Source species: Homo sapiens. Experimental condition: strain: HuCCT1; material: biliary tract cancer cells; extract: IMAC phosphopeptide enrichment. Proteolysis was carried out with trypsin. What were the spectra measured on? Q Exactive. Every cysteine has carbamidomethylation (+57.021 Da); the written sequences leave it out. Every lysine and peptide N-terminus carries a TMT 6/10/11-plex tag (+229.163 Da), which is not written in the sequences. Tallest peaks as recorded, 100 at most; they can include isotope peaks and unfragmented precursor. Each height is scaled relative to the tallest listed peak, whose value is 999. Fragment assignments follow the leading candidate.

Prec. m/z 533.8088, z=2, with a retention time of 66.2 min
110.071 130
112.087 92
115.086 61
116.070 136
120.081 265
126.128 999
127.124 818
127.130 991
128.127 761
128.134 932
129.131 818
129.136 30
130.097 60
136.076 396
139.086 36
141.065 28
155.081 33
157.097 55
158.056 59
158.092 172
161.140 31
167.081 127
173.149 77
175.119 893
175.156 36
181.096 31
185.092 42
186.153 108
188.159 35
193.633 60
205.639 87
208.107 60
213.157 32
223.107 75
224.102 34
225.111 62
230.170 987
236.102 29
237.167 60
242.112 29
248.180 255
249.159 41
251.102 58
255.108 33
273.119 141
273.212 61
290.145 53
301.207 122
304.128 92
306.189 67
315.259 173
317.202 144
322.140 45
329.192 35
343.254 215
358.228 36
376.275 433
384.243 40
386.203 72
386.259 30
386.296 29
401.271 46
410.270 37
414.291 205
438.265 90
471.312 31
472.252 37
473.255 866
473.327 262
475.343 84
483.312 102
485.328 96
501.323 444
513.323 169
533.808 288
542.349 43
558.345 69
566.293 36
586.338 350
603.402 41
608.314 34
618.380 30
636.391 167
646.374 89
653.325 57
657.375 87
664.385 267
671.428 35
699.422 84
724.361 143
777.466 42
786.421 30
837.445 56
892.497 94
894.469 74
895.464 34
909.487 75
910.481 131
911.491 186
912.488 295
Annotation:
126.128 → reporter ion
127.130 → reporter ion
230.170 → intact tag
128.134 → reporter ion
175.119 → y1
127.124 → reporter ion
129.131 → reporter ion
128.127 → reporter ion
501.323 → b3
136.076 → immonium Y
533.808 → parent(2+)
664.385 → b4
473.327 → a3
343.254 → b1
414.291 → b2
315.259 → a1
158.092 → y1-NH3
636.391 → a4
724.361 → y6
273.119 → y2-NH3
483.312 → b3-H2O
892.497 → b6
304.128 → int. ASY-H2O
112.087 → immonium R-NH3
646.374 → b4-H2O
386.203 → y3-NH3
653.325 → y5
290.145 → y2
322.140 → int. ASY
777.466 → b5
566.293 → y4
129.136 → reporter ion
386.296 → a2
Likeliest peptide: LASYLDR
Confidence in the match: almost certain
Calculated monoisotopic mass: 1065.6021 Da | Mass error: +0.8 ppm | Species: Homo sapiens